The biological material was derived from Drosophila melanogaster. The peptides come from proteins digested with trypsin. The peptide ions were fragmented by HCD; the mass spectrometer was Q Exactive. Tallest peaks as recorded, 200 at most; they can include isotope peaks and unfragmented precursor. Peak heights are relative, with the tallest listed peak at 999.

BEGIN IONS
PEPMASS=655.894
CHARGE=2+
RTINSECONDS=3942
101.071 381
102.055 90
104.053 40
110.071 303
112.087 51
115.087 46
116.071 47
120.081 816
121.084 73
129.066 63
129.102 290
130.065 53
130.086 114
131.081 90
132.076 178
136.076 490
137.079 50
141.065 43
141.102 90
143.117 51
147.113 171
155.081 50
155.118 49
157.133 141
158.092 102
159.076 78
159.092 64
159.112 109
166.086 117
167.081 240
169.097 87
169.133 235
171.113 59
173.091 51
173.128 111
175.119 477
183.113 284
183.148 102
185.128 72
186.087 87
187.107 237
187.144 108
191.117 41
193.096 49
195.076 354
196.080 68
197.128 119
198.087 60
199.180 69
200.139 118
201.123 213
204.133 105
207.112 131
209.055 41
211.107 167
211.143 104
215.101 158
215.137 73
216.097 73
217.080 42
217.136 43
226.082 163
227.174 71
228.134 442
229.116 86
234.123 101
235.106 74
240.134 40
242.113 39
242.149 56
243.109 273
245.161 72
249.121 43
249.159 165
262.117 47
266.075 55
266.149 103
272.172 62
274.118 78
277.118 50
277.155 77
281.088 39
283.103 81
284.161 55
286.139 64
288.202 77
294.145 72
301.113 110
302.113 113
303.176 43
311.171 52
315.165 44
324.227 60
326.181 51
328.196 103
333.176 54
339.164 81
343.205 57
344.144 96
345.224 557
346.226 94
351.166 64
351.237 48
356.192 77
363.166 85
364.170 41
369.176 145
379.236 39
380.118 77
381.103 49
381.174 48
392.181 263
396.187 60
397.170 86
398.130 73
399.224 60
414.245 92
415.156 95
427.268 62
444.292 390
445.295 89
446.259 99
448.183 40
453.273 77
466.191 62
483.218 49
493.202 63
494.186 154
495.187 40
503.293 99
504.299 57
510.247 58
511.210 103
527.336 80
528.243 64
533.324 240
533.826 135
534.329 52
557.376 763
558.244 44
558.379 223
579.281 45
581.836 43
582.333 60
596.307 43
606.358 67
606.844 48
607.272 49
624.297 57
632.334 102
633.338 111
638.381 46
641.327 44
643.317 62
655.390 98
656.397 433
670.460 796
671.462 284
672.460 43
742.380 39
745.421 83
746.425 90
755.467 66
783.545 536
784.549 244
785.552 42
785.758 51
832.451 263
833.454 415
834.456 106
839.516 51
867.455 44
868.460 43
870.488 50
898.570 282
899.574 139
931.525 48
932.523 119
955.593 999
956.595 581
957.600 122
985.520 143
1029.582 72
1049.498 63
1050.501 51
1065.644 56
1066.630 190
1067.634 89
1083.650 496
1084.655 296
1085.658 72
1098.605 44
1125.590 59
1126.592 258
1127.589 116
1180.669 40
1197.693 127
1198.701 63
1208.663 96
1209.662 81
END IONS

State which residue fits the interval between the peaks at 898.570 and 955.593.
The separation is 57.023, consistent with glycine (G) at residue mass 57.021.

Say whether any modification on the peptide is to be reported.
The answer is no.

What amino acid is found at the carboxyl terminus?
Arginine, symbol R.

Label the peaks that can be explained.
175.119 y1
288.202 y2
345.224 y3
444.292 y4
557.376 y5
670.460 y6
783.545 y7
898.570 y8
955.593 y9
1083.650 y10
1197.693 y11
228.134 b2
356.192 b3
528.243 b5
641.327 b6
158.092 y1-NH3
427.268 y4-NH3
1065.644 y10-H2O
1066.630 y10-NH3
533.324 y10-H2O²⁺
1180.669 y11-NH3
211.107 b2-NH3
339.164 b3-NH3
396.187 b4-NH3
511.210 b5-NH3
624.297 b6-NH3
200.139 a2
328.196 a3
286.139 int GDI
301.113 int QGD
399.224 int GDII
415.156 int NQGD
101.071 Imm-Q
112.087 Imm-R-NH3
346.226 y3 iso1
445.295 y4 iso1
533.826 y10-H2O²⁺ iso1
534.329 y10-H2O²⁺ iso2
558.379 y5 iso1
671.462 y6 iso1
672.460 y6 iso2
784.549 y7 iso1
785.552 y7 iso2
899.574 y8 iso1
956.595 y9 iso1
957.600 y9 iso2
1067.634 y10-NH3 iso1
1084.655 y10 iso1
1085.658 y10 iso2
1198.701 y11 iso1

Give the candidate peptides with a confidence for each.
1. INQGDIILVGLR: 99%